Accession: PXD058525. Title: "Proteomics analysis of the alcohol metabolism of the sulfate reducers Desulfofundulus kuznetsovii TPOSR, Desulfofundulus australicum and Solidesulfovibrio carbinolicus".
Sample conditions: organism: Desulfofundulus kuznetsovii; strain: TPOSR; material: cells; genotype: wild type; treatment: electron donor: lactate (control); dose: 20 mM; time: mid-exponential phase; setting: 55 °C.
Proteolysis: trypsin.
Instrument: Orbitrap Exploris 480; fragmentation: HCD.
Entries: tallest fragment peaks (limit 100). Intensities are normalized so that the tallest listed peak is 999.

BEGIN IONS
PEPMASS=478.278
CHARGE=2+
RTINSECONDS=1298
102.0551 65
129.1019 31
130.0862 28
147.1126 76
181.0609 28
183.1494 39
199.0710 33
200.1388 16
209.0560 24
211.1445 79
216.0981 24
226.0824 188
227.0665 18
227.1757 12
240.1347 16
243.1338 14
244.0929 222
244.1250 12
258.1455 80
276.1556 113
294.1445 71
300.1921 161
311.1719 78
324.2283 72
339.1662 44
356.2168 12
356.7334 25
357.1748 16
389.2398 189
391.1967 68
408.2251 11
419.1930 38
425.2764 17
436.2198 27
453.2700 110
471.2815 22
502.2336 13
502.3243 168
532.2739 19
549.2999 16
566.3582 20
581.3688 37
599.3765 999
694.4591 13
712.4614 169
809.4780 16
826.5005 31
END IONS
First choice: ENLPLLEK
Probability: 0.99
PTMs: none
Molecular formula: C43H74N10O14
Calculated monoisotopic mass: 954.5386 Da
Matched intensity: 86%
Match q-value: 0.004
From protein: Formate--tetrahydrofolate ligase (fhs, A0A1M6DXT7)
Identified fragments: 102.0551 is a1, 129.1019 is y1-H2O, 130.0862 is y1-NH3, 147.1126 is y1, 183.1494 is int(LP-CO), 211.1445 is int(LP), 216.0981 is a2, 226.0824 is b2-H2O, 227.0665 is b2-NH3, 227.1757 is int(LL), 243.1338 is int(LE), 244.0929 is b2, 258.1455 is y2-H2O, 276.1556 is y2, 300.1921 is y5²⁺, 324.2283 is int(LPL), 339.1662 is b3-H2O, 356.2168 is int(LLE), 356.7334 is y6²⁺, 357.1748 is b3, 389.2398 is y3, 436.2198 is b4-H2O, 453.2700 is int(PLLE), 502.3243 is y4, 549.2999 is b5-H2O, 581.3688 is y5-H2O, 599.3765 is y5, 712.4614 is y6, 809.4780 is y7-NH3, 826.5005 is y7